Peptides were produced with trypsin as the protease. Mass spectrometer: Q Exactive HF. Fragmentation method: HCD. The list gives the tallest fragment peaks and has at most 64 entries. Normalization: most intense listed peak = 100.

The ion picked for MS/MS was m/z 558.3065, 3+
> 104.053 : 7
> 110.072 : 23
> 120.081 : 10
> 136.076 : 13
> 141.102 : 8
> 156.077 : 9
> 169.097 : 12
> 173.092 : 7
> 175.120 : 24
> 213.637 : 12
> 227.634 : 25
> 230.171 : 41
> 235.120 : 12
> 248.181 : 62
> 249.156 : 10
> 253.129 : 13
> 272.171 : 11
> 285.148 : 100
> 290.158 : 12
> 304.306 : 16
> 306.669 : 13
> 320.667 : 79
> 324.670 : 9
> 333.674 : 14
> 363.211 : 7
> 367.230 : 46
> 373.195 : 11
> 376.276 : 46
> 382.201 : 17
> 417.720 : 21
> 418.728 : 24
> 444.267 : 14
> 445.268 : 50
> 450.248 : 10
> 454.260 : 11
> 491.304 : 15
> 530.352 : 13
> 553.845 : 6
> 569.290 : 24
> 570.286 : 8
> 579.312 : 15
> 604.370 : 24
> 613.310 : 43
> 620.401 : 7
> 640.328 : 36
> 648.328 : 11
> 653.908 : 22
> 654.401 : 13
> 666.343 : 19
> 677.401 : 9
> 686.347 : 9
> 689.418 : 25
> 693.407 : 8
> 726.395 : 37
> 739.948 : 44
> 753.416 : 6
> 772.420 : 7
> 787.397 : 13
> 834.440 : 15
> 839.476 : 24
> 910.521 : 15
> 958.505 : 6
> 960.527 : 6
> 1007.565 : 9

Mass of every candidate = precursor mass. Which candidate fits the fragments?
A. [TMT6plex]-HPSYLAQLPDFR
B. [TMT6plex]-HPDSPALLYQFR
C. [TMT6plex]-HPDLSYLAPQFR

B fits best.

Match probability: 0.99
Annotated peaks: 367.230 b1, 613.310 y4, 230.171 cleaved tag, 726.395 y5, 839.476 y6, 175.120 y1, 110.072 imm(H), 417.720 b6^2, 666.343 b4, 382.201 b5^2, 834.440 b6, 910.521 y7, 579.312 b3, 333.674 b4^2, 136.076 imm(Y), 290.158 b3^2, 373.195 b5-18^2, 648.328 b4-18, 450.248 y3, 120.081 imm(F), 324.670 b4-18^2, 1007.565 y8